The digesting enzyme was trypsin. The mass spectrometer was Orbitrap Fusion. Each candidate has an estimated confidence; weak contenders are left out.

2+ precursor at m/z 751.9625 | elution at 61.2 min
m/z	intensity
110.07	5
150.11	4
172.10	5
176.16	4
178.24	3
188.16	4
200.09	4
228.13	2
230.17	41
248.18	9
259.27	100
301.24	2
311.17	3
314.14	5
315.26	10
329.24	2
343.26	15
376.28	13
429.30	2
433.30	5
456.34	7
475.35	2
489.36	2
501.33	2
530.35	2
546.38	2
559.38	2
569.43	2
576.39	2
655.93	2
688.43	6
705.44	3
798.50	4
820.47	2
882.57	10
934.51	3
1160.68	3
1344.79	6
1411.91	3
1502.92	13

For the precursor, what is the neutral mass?
The value is 1501.910 Da, the product of (m/z − 1.00728) and 2.

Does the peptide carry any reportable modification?
Yes. To be listed: a TMT 6/10/11-plex tag on the N-terminus and a TMT 6/10/11-plex tag on K9.

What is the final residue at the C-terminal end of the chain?
K = lysine.

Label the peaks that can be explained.
376.28 [y1 +K(tmt)], 475.35 [y2 +V], 576.39 [y3 +T], 705.44 [y4 +E], 820.47 [y5 +D], 934.51 [y6 +N], 1160.68 [y8 +LL], 343.26 [b1 +(tmt)-I], 456.34 [b2 +L], 569.43 [b3 +L], 798.50 [b5 +ND], 315.26 [a1], 1502.92 [precursor], 230.17 [cleaved tag]

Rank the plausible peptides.
(tmt)-ILLNDETVK(tmt), almost certain